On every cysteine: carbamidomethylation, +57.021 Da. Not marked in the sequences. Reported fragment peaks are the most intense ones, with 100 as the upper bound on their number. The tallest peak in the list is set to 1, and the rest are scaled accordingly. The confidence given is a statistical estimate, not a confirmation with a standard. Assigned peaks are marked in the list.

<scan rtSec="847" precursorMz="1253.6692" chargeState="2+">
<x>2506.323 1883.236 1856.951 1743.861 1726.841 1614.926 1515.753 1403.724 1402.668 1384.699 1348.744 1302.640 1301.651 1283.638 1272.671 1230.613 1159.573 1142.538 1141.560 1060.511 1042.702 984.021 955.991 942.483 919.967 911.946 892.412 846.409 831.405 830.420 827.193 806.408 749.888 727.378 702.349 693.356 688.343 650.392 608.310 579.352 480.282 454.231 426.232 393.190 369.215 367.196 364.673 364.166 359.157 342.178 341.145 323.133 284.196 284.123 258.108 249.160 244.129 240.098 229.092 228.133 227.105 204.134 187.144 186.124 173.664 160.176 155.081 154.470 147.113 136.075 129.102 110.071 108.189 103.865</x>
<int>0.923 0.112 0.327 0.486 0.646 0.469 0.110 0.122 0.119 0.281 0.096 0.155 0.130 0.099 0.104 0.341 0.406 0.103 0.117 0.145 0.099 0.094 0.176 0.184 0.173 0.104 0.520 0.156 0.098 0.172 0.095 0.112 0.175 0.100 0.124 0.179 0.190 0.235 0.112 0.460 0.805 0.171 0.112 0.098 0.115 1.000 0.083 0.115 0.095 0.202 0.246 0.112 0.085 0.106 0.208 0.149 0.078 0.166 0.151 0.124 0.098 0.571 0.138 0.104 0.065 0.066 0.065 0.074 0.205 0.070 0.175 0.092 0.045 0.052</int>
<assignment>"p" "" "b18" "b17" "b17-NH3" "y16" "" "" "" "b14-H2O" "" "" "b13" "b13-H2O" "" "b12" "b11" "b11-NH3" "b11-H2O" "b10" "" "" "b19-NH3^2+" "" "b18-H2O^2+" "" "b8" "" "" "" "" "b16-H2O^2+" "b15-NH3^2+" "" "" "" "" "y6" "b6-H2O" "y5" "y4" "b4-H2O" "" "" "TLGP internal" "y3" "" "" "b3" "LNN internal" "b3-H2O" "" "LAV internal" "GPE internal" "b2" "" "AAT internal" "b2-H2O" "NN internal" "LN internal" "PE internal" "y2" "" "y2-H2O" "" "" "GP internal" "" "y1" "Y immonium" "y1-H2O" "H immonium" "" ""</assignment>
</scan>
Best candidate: EQTLGPEHPAVAATLNNLAVLYGK (prob. 0.99)
Formula: C112H180N30O35
Calculated monoisotopic mass: 2505.3227 Da
Mass error: +0.4 ppm
Intensity explained: 76%
Bonds covered: 14 of 23
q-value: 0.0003
Precursor neutral mass: 2505.324 Da
Order not shown by the fragments: E1-Q2, L4-H8, P9-A10, T14-N17

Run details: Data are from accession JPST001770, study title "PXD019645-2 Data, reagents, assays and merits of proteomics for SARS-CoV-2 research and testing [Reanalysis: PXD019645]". Peptides were generated by digestion with trypsin. Instrument: Orbitrap Fusion Lumos.